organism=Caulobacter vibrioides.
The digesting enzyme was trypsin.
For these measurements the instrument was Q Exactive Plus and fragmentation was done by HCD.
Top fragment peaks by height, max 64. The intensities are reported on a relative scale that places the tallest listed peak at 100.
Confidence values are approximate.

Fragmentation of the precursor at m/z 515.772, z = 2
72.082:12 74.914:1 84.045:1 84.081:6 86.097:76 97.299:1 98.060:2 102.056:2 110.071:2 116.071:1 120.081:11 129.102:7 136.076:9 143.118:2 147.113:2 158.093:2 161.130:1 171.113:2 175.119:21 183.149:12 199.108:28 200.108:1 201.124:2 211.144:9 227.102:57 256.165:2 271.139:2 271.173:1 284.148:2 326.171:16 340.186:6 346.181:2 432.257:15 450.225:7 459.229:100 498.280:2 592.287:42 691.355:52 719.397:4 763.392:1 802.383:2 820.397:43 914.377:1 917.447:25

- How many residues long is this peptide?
  9 amino acid residues.

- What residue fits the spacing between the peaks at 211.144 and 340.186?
  The step is 129.042; glutamate (E) has residue mass 129.043 and matches it.

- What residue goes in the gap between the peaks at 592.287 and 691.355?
  Spacing 99.068 -> valine (V), residue mass 99.068.

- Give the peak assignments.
  72.082,Imm-V
84.045,Imm-E-H2O
86.097,Imm-L/I
102.056,Imm-E
158.093,y1-NH3+
175.119,y1+
183.149,a2+
199.108,internal PE-CO
201.124,internal SL
211.144,b2+
227.102,internal PE
271.173,y2-NH3+
326.171,internal PEV
340.186,b3+
346.181,y6++
432.257,y4+
450.225,y8-H2O++
459.229,y8++
592.287,y5+
691.355,y6+
802.383,y7-H2O+
820.397,y7+
917.447,y8+

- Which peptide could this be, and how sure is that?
  IPEVC(cam)GSLR (99%)

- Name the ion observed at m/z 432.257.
  The m/z 432.257 peak is y4+, meaning the last 4 residues (GSLR), charge 1+.

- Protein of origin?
  Glutamine synthetase (glnA, A0A0H3C9D7), residues 408 to 416.